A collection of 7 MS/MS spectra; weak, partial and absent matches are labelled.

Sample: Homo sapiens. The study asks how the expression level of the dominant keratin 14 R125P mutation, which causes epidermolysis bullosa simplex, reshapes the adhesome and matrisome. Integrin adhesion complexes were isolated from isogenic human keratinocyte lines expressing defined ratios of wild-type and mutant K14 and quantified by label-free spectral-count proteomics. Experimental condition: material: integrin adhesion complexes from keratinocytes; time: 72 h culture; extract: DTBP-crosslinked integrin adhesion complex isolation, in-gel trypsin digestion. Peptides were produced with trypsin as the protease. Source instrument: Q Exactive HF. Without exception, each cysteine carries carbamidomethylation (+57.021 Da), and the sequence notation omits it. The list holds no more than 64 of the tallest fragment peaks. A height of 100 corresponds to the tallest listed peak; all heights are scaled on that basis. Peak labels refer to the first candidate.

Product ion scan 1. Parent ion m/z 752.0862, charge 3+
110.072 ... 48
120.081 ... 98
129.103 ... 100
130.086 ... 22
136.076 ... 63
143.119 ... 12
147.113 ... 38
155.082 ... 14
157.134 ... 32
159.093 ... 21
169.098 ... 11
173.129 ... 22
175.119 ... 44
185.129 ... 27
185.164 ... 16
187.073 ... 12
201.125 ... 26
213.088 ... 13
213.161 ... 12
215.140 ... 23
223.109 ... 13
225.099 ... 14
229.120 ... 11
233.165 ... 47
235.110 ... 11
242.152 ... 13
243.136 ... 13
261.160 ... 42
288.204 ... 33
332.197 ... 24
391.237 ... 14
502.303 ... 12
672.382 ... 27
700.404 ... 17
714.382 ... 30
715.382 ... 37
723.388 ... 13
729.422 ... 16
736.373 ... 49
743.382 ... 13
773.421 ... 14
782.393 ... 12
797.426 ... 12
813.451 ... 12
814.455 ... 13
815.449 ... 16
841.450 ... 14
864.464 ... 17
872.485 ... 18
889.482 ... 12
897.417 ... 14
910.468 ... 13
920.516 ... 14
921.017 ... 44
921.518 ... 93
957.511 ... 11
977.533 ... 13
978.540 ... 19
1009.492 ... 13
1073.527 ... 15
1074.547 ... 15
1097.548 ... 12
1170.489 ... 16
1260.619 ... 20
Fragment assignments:
ion	m/z
Imm-H	110.072
Imm-F	120.081
y1-H2O	129.103
y1-NH3	130.086
y1	147.113
a2	233.165
int. AAV	242.152
b2	261.160
b3	332.197
y3	391.237
b5	502.303
y12-NH3^2	672.382
y13^2	729.422
y6	736.373
b8	797.426
y15^2	841.450
y7	864.464
y8	977.533
Best match: FLAAVAHSPLAAQLKPM(ox)TPFK
Certainty: 0.99
Also possible: -
Mods: oxidation on M17
Matched intensity: 39%
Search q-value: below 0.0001
Protein match: Helicase MOV-10 (MOV10, Q9HCE1)
Organism: Homo sapiens

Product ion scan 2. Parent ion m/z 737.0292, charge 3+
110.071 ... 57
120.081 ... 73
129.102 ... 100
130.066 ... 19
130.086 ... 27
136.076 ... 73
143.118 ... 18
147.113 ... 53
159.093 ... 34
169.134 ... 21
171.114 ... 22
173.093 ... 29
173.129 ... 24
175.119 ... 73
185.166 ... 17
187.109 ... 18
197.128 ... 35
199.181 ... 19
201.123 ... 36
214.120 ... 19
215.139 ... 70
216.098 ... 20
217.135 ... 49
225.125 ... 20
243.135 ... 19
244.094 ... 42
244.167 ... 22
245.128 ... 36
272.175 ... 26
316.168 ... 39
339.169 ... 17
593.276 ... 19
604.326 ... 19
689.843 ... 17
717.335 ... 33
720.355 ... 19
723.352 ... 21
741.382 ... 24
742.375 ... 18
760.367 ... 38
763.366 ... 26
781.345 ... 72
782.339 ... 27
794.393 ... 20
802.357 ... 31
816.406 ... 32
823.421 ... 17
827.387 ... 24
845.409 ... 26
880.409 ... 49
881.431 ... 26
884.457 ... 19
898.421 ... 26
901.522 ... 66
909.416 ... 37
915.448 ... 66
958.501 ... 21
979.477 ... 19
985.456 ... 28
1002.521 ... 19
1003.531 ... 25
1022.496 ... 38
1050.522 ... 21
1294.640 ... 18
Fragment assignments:
ion	m/z
Imm-F	120.081
y1-H2O	129.102
y1-NH3	130.086
y1	147.113
b2	214.120
int. PFA	316.168
b4-NH3	339.169
y7	781.345
b8	802.357
y16-NH3^2	845.409
y8	880.409
b9-NH3	898.421
b9	915.448
y9	979.477
y10	1050.522
y12	1294.640
Best match: VNAAM(ox)NGQLPFAVVGSM(ox)DEVK
Certainty: 0.90
Also possible: -
Mods: oxidation on M5 and oxidation on M17
Matched intensity: 31%
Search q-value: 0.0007
Protein match: Septin-10 (SEPTIN10, Q9P0V9)
Organism: Homo sapiens

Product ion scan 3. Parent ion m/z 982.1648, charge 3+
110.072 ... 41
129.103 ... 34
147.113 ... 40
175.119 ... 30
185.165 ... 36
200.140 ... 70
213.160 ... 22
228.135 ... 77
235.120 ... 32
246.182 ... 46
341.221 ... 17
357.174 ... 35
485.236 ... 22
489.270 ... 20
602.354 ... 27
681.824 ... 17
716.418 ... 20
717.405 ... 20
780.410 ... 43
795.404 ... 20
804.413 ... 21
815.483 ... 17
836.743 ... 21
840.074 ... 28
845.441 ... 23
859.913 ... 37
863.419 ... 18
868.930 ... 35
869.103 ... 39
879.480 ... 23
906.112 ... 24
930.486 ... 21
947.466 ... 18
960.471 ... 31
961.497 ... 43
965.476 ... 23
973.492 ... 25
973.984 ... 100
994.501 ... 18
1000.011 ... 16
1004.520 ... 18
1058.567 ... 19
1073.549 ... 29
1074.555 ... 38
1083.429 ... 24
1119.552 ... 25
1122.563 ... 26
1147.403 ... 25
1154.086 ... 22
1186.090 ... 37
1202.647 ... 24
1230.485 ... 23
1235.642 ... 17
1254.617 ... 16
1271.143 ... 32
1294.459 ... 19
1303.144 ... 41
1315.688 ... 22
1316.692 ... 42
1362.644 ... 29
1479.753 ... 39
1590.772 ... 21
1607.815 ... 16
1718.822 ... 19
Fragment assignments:
ion	m/z
Imm-H	110.072
y1	175.119
a2	185.165
b2	213.160
b3	341.221
y6	780.410
y7-CH4SO	815.483
y7	879.480
b10	947.466
y8	994.501
y9-CH4SO	1058.567
y20-H2O^2	1119.552
y9	1122.563
y10	1235.642
Best match: VIQPHGGGSNPLEGTQHLQDVPYVM(ox)VR
Certainty: 0.90
Also possible: -
Mods: oxidation on M25
Matched intensity: 19%
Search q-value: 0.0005
Protein match: Desmoglein-2 (DSG2, Q14126)
Organism: Homo sapiens

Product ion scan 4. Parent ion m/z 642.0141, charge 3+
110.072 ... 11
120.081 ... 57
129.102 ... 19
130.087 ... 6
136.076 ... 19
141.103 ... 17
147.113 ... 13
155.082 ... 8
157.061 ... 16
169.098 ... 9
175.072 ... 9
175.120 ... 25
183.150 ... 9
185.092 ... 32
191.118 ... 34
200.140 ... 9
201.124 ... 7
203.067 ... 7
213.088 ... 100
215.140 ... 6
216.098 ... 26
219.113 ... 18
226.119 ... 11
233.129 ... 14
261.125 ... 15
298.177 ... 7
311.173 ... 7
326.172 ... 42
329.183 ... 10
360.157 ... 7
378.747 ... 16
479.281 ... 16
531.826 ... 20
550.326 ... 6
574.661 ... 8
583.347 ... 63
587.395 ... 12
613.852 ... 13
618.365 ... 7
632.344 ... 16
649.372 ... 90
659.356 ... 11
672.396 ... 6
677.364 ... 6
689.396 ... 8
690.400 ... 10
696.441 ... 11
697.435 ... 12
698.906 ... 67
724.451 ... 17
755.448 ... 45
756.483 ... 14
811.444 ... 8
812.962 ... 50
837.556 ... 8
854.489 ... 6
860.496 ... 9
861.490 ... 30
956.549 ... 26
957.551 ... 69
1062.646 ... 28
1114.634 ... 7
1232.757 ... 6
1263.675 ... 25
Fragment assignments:
ion	m/z
a2	175.072
y1	175.120
b2	203.067
int. PDL	326.172
y6^2	378.747
y15^3	574.661
y10^2	613.852
y11^2	649.372
y12-NH3^2	690.400
y12^2	698.906
y13^2	755.448
y6	756.483
y14^2	812.962
y7-NH3	854.489
y15^2	861.490
Best match: SDPDLVAQNIDVVLNRR
Certainty: 0.99
Also possible: -
Mods: none
Matched intensity: 33%
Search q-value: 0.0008
Protein match: Nuclear RNA export factor 1 (NXF1, Q9UBU9)
Organism: Homo sapiens

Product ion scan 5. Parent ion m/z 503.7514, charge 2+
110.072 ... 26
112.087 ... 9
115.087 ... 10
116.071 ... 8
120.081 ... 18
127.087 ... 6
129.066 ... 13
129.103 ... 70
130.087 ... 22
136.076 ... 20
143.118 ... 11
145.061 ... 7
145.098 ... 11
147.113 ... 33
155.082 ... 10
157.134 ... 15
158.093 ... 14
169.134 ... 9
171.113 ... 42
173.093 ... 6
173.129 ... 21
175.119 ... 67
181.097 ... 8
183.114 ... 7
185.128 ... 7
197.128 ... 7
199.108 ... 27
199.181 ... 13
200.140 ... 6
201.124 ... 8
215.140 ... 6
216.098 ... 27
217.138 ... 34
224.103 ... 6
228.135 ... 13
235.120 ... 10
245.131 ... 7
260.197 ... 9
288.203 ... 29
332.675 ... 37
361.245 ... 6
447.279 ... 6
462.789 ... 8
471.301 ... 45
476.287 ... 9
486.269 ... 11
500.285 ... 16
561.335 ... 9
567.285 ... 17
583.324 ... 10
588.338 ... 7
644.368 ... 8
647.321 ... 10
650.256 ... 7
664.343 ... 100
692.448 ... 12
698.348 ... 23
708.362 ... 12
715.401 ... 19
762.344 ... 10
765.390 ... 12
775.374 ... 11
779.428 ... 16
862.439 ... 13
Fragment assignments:
ion	m/z
Imm-R-NH3	112.087
Imm-F	120.081
b2	145.061
y1-NH3	158.093
y1	175.119
b3-H2O	224.103
y6^2	332.675
y5	567.285
y6-NH3	647.321
y6	664.343
y7	765.390
y8	862.439
Best match: GSPTPGFSTR
Certainty: 0.99
Also possible: -
Mods: none
Matched intensity: 28%
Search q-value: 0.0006
Protein match: Protein FAM83H (FAM83H, Q6ZRV2)
Organism: Homo sapiens

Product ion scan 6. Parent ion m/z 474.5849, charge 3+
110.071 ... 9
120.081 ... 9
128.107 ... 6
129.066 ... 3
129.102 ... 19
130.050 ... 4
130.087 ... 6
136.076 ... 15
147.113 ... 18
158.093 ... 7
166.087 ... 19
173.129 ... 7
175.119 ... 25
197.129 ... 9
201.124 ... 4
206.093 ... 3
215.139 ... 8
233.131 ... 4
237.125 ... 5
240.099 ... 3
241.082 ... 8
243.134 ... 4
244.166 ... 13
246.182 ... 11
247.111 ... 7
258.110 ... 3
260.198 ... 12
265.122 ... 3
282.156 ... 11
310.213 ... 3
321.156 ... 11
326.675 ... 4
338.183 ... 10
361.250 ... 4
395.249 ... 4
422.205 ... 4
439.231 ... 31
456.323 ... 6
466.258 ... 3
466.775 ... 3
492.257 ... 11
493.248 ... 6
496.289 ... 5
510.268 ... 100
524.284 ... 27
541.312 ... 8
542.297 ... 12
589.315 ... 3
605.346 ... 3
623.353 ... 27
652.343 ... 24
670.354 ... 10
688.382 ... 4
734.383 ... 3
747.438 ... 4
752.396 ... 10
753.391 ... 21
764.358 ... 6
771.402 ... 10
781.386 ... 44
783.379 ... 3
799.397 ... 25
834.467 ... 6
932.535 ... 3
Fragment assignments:
ion	m/z
y1-NH3	158.093
y1	175.119
y9^2	492.257
Best match: (pyro)-QVVEAAQAPIQER
Certainty: 0.50
Also possible: -

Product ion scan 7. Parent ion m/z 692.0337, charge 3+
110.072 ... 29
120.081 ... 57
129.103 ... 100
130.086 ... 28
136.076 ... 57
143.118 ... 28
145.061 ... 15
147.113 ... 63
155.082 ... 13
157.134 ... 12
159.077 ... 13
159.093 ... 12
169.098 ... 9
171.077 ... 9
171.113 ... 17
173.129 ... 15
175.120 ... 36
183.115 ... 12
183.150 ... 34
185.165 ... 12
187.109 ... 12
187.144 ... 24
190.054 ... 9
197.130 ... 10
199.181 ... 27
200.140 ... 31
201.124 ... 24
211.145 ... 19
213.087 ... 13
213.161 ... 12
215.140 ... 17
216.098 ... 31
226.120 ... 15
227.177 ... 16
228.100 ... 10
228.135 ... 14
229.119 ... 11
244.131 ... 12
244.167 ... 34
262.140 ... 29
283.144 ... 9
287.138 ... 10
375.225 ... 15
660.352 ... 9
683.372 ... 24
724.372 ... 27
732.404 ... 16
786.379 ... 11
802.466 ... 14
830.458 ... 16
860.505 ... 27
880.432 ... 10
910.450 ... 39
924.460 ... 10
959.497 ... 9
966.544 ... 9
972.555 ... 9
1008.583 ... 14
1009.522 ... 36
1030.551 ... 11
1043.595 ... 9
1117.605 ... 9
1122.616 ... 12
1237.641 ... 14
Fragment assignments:
ion	m/z
y1-H2O	129.103
y1-NH3	130.086
b2	145.061
y1	147.113
b3	216.098
b4	287.138
y7	802.466
y16^2	830.458
y9	972.555
y10	1043.595
Best match: SGAAQGLAEVM(ox)AGLGVEKLEK
Certainty: 0.90
Also possible: -
Mods: oxidation on M11
Matched intensity: 22%
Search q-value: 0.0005
Protein match: Stalled ribosome sensor GCN1 (GCN1, Q92616)
Organism: Homo sapiens